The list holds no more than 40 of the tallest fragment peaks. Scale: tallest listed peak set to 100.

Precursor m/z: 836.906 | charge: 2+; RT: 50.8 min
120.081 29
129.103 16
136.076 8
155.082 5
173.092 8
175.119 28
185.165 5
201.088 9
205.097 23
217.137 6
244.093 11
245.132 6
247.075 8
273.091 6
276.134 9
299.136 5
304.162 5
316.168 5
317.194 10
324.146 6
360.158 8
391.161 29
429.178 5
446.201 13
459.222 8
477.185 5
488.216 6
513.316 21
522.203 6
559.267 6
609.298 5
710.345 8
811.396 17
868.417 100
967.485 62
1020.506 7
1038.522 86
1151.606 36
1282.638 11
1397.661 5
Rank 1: FGADMLAVGTTYEAAR, firm
Explained intensity: 83% | Cleavages seen: 12 of 15 | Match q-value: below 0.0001 | Source protein: Alanine racemase (OGH68_18520, A0ABY6IC14) | Position in protein: 49-64 | Taxon: Streptomyces peucetius | Neutral mass: 1671.797 Da
Fragment matches:
y1	175.119
y3	317.194
y5	609.298
y6	710.345
y7	811.396
y8	868.417
y9	967.485
y10	1038.522
y11	1151.606
y12	1282.638
y13	1397.661
b2	205.097
b3	276.134
b4	391.161
b5	522.203
y10-H2O	1020.506
internal EA-CO	173.092
internal EA	201.088
internal ML-CO	217.137
internal GAD	244.093
internal ML	245.132
internal DM	247.075
internal MLA	316.168
internal DML	360.158
Imm-F	120.081
Imm-Y	136.076

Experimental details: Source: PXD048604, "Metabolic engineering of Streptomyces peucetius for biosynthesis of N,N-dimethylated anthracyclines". This one is from Streptomyces peucetius subsp. caesius. Enzyme: trypsin. Fragment spectra were generated by HCD and measured on Q Exactive HF.